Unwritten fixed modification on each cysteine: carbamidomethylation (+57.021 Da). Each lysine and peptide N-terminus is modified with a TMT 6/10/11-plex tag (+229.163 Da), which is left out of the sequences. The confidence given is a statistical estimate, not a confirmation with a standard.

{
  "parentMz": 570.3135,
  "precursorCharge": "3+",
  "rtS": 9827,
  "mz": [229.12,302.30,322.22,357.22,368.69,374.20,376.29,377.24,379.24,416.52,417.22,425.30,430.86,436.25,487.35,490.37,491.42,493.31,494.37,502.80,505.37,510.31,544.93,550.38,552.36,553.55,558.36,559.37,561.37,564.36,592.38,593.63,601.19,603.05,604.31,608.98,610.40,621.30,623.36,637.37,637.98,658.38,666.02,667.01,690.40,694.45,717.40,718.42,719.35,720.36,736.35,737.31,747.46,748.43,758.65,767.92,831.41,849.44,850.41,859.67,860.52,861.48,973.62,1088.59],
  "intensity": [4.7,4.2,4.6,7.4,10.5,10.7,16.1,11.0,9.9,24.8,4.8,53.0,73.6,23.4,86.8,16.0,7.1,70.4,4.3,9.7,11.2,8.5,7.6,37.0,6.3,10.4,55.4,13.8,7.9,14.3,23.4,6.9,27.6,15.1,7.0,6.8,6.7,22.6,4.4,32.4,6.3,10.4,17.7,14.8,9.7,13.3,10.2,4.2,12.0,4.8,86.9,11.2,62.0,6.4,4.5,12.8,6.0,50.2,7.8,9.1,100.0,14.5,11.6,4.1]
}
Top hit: FIAEGIIDQGGGFR
Confidence: 99%
PTMs: only the fixed ones
Formula: C75[13C]4H122N19[15N]O22
Mass error: +2.3 ppm
Matched intensity: 72%
Bond coverage: 12 of 13
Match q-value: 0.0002
Source protein: E3 ubiquitin-protein ligase HECTD3 (HECTD3, Q5T447)
Organism: Homo sapiens
Assigned peaks: 322.22: y2 +FR | 379.24: y3 +G | 436.25: y4 +G | 493.31: y5 +G | 621.30: y6 +Q | 736.35: y7 +D | 368.69: y7^2 | 849.44: y8 +I | 425.30: y8^2 | 510.31: y10^2 +GI | 610.40: y12^2 +AE | 490.37: b2 +FI | 561.37: b3 +A | 690.40: b4 +E | 747.46: b5 +G | 374.20: b5^2 | 860.52: b6 +I | 430.86: b6^2 | 973.62: b7 +I | 487.35: b7^2 | 1088.59: b8 +D | 544.93: b8^2 | 608.98: b9^2 +Q | 637.37: b10^2 +G | 666.02: b11^2 +G | 694.45: b12^2 +G | 767.92: b13^2 +F | 604.31: y6-NH3 | 831.41: y8-H2O | 719.35: y7-NH3 or a5 | 564.36: prec-H2O^3 | 491.42: b2+i | 494.37: y5+i | 737.31: y7+i | 748.43: b5+i | 850.41: y8+i | 861.48: b6+i

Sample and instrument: This one is from Homo sapiens. Sample details: run type: fraction series; strain: Jurkat; material: cells; health: T-cell acute lymphoblastic leukemia cell line; time: 4 hours; tmt channels: vehicle (DMSO) x3, ALV1 1 µM, ALV2 1 µM; fraction: 7. For digestion, trypsin was used. Acquisition details: instrument Orbitrap Fusion Lumos, fragmentation CID. Low-resolution MS/MS; allow 0.5 m/z on fragment masses.